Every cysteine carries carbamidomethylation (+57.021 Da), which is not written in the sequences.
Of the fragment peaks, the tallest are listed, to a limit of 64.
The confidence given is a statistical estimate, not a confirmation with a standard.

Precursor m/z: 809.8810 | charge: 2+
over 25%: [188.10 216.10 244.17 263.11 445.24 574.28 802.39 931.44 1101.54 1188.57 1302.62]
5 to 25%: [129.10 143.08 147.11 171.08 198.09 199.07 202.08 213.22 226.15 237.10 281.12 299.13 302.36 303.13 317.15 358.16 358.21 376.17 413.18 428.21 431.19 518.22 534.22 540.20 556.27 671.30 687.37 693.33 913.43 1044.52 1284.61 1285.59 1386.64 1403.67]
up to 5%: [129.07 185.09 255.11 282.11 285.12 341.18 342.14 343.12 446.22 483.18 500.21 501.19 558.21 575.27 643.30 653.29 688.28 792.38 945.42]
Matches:
1. NTTNSGIQ[Deamidated]DIESNPK | 99%
Chemical formula: C65H107N19O29
Explained intensity: 83%
Bonds covered: 13 of 14
Fragment assignments: 129.10 = y1-H2O | 147.11 = y1 | 188.10 = a2 | 198.09 = b2-H2O | 199.07 = b2-NH3 | 202.08 = int. NS | 216.10 = b2 | 226.15 = y2-H2O | 244.17 = y2 | 285.12 = int. TNS-H2O | 299.13 = b3-H2O | 303.13 = int. TNS | 317.15 = b3 | 341.18 = y3-NH3 | 358.16 = int. IQ[Deamidated]D | 358.21 = y3 | 413.18 = b4-H2O | 428.21 = y4-NH3 | 431.19 = b4 | 445.24 = y4 | 500.21 = b5-H2O | 501.19 = b5-NH3 | 518.22 = b5 | 556.27 = y5-H2O | 558.21 = b6-NH3 | 574.28 = y5 | 643.30 = y12-NH3^2+ | 671.30 = b7-NH3 | 687.37 = y6 | 693.33 = y13-H2O^2+ | 802.39 = y7 | 913.43 = y8-H2O | 931.44 = y8 | 1044.52 = y9 | 1101.54 = y10 | 1188.57 = y11 | 1284.61 = y12-H2O | 1285.59 = y12-NH3 | 1302.62 = y12 | 1386.64 = y13-NH3 | 1403.67 = y13

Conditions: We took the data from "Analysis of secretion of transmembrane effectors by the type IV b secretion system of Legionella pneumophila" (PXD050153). The sample derives from Legionella pneumophila. Protease used: trypsin. The instrument was Q Exactive, and the fragmentation method was HCD.